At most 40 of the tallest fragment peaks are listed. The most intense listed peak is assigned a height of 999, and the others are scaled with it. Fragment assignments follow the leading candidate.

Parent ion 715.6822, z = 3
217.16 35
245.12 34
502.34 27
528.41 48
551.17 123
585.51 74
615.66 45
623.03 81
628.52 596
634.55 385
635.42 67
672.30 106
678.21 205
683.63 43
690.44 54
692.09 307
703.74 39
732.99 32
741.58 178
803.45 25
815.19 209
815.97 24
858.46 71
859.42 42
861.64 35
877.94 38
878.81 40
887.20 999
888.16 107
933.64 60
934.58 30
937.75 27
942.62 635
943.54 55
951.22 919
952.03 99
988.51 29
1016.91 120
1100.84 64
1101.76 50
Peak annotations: 528.41 = y9(2+), 585.51 = y10(2+), 692.09 = y12(2+), 741.58 = y13(2+), 815.19 = y14(2+), 858.46 = y15(2+), 887.20 = y16(2+), 951.22 = y17(2+), 1016.91 = y18(2+), 678.21 = y18(3+), 245.12 = b2, 877.94 = y16-H2O(2+), 628.52 = y17-H2O(3+), 217.16 = a2, 634.55 = y17(3+) or y11(2+)
Candidate: IMQGSFVNVNGHQC(+57.02)EVIGR
Chance of being right: 0.99
Runners-up: none
Chemical formula: C90H145N29O28S2; Calculated mass: 2144.0255 Da; Error: -0.4 ppm; Matched intensity: 69%; Protein's organism: Staphylococcus aureus; Precursor neutral mass: 2144.025 Da; Residues the ladder does not order: N8-V9, G11-R19

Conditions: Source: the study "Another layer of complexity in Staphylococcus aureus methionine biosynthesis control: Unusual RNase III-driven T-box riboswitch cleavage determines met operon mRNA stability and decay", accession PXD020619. Derived from Staphylococcus aureus subsp. aureus str. Newman. Recorded for this sample: strain: Newman; material: cells; medium: chemically defined medium without methionine; treatment: methionine addition after methionine deprivation; dose: 10 mM methionine. Protein digestion was performed with trypsin. Fragments were measured at unit resolution, so match them within 0.5 m/z.